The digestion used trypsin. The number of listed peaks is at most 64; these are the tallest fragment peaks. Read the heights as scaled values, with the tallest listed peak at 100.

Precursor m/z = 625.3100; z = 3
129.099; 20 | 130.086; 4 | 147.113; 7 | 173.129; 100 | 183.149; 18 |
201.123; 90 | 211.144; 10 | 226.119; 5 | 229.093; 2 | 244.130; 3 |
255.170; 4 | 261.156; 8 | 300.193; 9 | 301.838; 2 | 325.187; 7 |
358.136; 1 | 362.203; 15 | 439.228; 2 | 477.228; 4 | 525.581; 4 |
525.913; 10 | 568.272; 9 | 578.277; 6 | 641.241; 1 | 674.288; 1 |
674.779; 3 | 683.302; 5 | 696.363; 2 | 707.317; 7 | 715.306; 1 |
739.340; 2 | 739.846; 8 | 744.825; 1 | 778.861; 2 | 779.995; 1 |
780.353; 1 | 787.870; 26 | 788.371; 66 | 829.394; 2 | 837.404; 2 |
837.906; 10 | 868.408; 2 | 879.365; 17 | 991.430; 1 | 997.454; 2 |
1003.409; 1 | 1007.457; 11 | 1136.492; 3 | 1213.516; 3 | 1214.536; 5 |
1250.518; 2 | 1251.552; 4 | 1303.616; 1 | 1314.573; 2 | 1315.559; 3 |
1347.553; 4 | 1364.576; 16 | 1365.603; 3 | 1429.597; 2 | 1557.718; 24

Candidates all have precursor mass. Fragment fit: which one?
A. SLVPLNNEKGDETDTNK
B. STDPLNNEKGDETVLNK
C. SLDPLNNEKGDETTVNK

A, i.e. SLVPLNNEKGDETDTNK. How many b and y ions does each candidate match? 15 for A, 2 for B and 5 for C.

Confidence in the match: 0.99
Interpreted peaks:
mz,ion
147.113,y_1+
261.156,y_2+
362.203,y_3+
477.228,y_4+
578.277,y_5+
707.317,y_6+
879.365,y_8+
1007.457,y_9+
1136.492,y_10+
1364.576,y_12+
739.340,y_13++
787.870,y_14++
525.581,y_14+++
837.404,y_15++
201.123,b_2+
300.193,b_3+
130.086,y_1-NH3+
244.130,y_2-NH3+
1347.553,y_12-NH3+
674.288,y_12-NH3++
1557.718,y_14-NH3+
778.861,y_14-H2O++
173.129,a_2+
183.149,internal PL-CO
211.144,internal PL
229.093,internal NN
325.187,internal PLN
358.136,internal NNE
439.228,internal PLNN
568.272,internal PLNNE
696.363,internal PLNNEK